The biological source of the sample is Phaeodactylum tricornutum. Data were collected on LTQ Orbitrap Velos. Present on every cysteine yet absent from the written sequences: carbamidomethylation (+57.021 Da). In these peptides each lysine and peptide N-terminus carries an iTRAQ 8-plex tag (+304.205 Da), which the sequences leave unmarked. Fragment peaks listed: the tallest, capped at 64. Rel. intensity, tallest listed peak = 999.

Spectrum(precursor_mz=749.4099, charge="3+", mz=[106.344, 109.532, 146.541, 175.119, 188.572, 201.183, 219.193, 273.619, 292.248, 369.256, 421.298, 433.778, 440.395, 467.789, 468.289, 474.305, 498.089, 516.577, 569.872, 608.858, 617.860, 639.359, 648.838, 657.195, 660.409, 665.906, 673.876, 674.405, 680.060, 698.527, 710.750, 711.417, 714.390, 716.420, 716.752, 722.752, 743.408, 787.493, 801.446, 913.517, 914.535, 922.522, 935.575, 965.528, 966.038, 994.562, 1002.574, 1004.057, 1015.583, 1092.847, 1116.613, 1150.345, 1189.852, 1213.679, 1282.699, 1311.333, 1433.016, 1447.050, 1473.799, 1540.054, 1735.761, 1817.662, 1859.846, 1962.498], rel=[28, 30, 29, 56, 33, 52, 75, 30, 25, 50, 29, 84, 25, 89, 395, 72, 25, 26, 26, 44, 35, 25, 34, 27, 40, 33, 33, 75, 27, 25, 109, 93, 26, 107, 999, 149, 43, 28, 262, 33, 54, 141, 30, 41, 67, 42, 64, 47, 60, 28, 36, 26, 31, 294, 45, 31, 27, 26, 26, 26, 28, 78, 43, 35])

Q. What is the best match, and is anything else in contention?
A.
1. KES(+79.97)PTTLPTESVLR (secure)

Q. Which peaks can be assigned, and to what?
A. 716.752 parent-H3PO4(3+) | 468.289 b3-H3PO4(2+) | 1213.679 y11 | 801.446 y7 | 433.778 b2(2+) | 674.405 b7-H3PO4(2+) | 474.305 y4 | 1015.583 y9 | 175.119 y1 | 914.535 y8 | 369.256 b1(2+) | 1282.699 y12-H3PO4 | 743.408 parent-H2O(3+) | 1116.613 y10 | 617.860 b6-H3PO4(2+) | 935.575 b3-H3PO4 | 714.390 b7-H2O(2+)

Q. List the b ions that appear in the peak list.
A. b1 and b2.

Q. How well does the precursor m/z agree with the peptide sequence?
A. A theoretical m/z of 749.4133 puts the error at -4.5 ppm.